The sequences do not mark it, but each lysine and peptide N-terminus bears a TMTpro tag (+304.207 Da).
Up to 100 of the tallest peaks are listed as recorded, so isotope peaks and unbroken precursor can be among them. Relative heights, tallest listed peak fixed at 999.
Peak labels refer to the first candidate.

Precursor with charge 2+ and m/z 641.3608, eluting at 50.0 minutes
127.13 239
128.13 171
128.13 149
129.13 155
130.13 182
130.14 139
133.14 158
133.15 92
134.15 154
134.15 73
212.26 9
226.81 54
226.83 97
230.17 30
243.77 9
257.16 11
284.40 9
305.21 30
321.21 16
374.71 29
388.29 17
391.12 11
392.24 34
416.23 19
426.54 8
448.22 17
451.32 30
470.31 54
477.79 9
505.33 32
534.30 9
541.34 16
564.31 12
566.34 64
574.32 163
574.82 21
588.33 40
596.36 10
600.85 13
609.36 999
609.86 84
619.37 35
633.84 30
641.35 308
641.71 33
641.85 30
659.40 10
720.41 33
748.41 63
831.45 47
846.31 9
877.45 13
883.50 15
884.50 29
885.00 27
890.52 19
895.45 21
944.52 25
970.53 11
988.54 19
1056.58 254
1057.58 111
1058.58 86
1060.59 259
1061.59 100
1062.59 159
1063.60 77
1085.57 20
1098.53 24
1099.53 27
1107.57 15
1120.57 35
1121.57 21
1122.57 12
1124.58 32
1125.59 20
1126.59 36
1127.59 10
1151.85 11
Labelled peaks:
mz,ion
127.13,reporter
128.13,reporter
128.13,reporter
129.13,reporter
130.13,reporter
130.14,reporter
133.14,reporter
133.15,reporter
134.15,reporter
134.15,reporter
257.16,y2-NH3
305.21,intact tag
392.24,b1
470.31,y4-CH4SO
505.33,b2
534.30,y4
609.36,precursor-CH4SO²⁺
609.86,precursor-CH4SO²⁺ isotope
619.37,b3
641.35,precursor²⁺
641.85,precursor²⁺ isotope
720.41,a4
748.41,b4
831.45,b5-CH4SO
895.45,b5
Best match: SINEM[+15.9949]LVR - probable
Mass error: -1.0 ppm | Bonds covered: 5 of 7 | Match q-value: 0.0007 | Protein's organism: Bdellovibrio bacteriovorus

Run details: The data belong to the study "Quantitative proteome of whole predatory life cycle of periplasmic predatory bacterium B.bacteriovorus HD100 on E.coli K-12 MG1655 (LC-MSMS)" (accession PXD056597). Species of origin: Bdellovibrio bacteriovorus HD100. Sample conditions: strain: HD100 and K-12 MG1655; material: cell pellet; genotype: wild type; medium: Ca/HEPES buffer. Digested with trypsin. Which instrument? Orbitrap Fusion Lumos.